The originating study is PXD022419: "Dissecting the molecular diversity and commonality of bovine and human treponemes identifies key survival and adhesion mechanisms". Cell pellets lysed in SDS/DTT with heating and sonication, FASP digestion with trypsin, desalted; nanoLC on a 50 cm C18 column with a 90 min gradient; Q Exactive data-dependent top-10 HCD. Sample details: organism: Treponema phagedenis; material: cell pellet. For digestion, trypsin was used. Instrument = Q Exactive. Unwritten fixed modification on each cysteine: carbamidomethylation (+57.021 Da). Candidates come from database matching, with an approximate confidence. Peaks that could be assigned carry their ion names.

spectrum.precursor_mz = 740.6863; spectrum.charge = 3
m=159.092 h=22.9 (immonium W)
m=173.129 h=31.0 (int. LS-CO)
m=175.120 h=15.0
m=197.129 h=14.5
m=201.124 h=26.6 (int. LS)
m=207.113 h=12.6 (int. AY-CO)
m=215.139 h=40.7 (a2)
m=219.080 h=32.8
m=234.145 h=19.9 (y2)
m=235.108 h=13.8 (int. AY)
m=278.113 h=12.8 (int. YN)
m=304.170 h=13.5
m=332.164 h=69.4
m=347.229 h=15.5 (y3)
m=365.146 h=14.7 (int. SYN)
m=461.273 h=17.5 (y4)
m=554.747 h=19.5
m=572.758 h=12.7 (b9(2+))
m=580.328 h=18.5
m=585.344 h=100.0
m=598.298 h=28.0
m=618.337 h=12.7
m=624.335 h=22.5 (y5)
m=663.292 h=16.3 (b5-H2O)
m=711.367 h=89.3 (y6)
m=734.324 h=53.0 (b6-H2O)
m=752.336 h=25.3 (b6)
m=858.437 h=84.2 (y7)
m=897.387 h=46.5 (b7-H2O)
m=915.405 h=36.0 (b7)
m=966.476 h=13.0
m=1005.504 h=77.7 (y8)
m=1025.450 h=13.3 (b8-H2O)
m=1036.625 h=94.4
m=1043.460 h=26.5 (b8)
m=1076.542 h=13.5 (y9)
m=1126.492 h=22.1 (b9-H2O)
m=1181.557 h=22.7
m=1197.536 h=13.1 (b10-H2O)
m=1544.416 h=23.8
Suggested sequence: ELWDHAYQTAFFSYNLSK, probability 99%
Molecular formula: C105H142N24O30
Mass error: +2.1 ppm
Matched intensity: 62%
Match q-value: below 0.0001
Precursor neutral mass: 2219.037 Da
Order taken from the database: E1-A6, S17-K18